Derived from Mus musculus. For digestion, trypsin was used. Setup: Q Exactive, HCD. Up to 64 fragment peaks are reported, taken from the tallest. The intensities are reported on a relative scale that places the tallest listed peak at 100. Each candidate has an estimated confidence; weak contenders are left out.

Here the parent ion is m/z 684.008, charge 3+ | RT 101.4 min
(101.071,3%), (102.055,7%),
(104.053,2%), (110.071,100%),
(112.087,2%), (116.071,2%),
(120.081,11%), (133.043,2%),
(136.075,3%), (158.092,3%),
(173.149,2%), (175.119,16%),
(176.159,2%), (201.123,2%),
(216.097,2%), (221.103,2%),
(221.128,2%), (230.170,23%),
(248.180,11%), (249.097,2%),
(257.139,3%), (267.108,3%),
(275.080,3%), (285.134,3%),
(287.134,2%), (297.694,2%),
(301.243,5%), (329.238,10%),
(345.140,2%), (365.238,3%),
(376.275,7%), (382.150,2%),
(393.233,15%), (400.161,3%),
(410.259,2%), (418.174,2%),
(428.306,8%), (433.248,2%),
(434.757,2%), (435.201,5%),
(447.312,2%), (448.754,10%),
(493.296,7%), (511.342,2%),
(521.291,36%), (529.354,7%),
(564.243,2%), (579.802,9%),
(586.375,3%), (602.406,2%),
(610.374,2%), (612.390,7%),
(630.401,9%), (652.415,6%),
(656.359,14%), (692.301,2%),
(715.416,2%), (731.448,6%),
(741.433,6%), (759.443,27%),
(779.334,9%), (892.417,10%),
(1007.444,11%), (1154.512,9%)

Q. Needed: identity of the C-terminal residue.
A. Arginine (R).

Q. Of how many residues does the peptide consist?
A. Its length is 15 residues.

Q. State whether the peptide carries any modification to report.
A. Yes; a TMT 6/10/11-plex tag on the N-terminus.

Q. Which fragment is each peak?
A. 101.071 -> imm. Q, 102.055 -> imm. E, 104.053 -> imm. M, 110.071 -> imm. H, 112.087 -> imm. R-NH3, 120.081 -> imm. F, 158.092 -> y1-NH3, 175.119 -> y1, 201.123 -> internal VT, 216.097 -> internal SQ, 230.170 -> whole tag, 249.097 -> internal EH-H2O, 257.139 -> internal HF-CO, 267.108 -> internal EH, 285.134 -> internal HF, 287.134 -> y2-NH3, 301.243 -> a1, 329.238 -> b1, 345.140 -> internal SQE, 400.161 -> internal HFD, 418.174 -> y3-NH3, 428.306 -> b2, 435.201 -> y3, 448.754 -> b6++, 511.342 -> b3-H2O, 529.354 -> b3, 564.243 -> y4, 579.802 -> b8++, 602.406 -> a4, 612.390 -> b4-H2O, 630.401 -> b4, 692.301 -> y5, 731.448 -> a5, 741.433 -> b5-H2O, 759.443 -> b5, 779.334 -> y6, 892.417 -> y7, 1007.444 -> y8, 1154.512 -> y9

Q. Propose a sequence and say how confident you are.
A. [TMT6plex]-VVTTEHFDLSQEMER, probability 99%